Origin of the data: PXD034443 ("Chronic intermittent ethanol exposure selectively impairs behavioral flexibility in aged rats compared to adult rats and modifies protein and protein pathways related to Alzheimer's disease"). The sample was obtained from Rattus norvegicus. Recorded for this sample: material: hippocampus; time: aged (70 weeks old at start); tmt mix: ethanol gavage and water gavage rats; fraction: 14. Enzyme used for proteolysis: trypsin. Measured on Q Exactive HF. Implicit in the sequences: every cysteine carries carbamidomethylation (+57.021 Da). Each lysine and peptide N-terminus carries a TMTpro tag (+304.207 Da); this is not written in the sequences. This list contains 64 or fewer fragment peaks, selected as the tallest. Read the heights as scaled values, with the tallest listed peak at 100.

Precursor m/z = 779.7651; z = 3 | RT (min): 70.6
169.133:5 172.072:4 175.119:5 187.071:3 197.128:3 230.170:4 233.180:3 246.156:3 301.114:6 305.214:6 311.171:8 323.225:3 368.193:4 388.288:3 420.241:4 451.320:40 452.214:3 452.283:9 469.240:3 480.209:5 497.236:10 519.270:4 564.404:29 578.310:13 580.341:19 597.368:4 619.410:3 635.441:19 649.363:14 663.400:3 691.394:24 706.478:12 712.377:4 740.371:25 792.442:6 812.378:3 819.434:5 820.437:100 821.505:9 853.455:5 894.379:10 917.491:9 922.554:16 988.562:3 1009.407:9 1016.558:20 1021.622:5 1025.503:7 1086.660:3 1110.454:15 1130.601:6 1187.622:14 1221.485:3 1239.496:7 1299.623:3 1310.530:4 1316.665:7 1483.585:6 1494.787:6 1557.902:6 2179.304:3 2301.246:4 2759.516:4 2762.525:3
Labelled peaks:
  451.320 y1
  564.404 y2
  635.441 y3
  706.478 y4
  821.505 y5
  922.554 y6
  1021.622 y7
  420.241 b1
  578.310 b3
  691.394 b4
  820.437 b5
  917.491 b6
  1016.558 b7
  1130.601 b8
  1187.622 b9
  1316.665 b10
  663.400 a4
  792.442 a5
  988.562 a7
  169.133 internal PV-CO
  172.072 internal NG
  187.071 internal GE
  197.128 internal PV
  301.114 internal NGE
  311.171 internal PVN
  368.193 internal PVNG
  497.236 internal PVNGE
  305.214 intact tag
Best candidate: DSALEPVNGEVTDAALK (prob. 99%)
Molecular formula: C89[13C]14H171N21[15N]4O35 | Theoretical neutral mass: 2336.2721 Da | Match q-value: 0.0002 | Protein match: Family with sequence similarity 169, member A (Fam169a, A0A8I6G2A6)